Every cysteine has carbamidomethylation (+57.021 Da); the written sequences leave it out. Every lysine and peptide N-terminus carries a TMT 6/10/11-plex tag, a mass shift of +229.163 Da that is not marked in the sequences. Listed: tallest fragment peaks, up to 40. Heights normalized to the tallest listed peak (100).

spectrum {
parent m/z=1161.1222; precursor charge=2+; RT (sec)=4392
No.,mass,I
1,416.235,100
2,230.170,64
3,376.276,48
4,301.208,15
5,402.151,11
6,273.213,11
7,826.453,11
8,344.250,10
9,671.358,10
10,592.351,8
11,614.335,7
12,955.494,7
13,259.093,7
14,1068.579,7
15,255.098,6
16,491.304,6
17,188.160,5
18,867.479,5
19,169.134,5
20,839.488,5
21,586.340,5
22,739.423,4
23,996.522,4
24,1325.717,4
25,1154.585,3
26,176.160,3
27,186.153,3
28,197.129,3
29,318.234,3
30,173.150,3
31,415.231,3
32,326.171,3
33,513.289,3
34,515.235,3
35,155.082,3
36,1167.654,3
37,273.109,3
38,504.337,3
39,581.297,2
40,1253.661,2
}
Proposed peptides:
- ADPTGPVEGTVIESFTDK - confident, 99%
Mods: only the fixed ones | Precursor mass error: +4.1 ppm | Cleavages seen: 15 of 17 | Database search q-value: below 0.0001 | Protein match: Translation initiation factor IF-2, mitochondrial (Mtif2, Q91YJ5) | Protein positions: 349-366 | Organism: Mus musculus | Order not shown by the fragments: P6-V7, G9-T10
What each peak is: 376.28 (y1+), 491.30 (y2+), 592.35 (y3+), 739.42 (y4+), 826.45 (y5+), 955.49 (y6+), 1068.58 (y7+), 1167.65 (y8+), 1325.72 (y10+), 301.21 (b1+), 416.24 (b2+), 513.29 (b3+), 614.34 (b4+), 671.36 (b5+), 867.48 (b7+), 996.52 (b8+), 1154.59 (b10+), 1253.66 (b11+), 273.21 (a1+), 586.34 (a4+), 839.49 (a7+), 155.08 (internal GP), 169.13 (internal PV-CO), 197.13 (internal PV), 326.17 (internal PVE), 581.30 (internal PTGPVE), 230.17 (tag ion)

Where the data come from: Taxonomy: Mus musculus. Recorded for this sample: material: skeletal muscle. Proteins were digested with trypsin. Mass spectrometer: Q Exactive HF.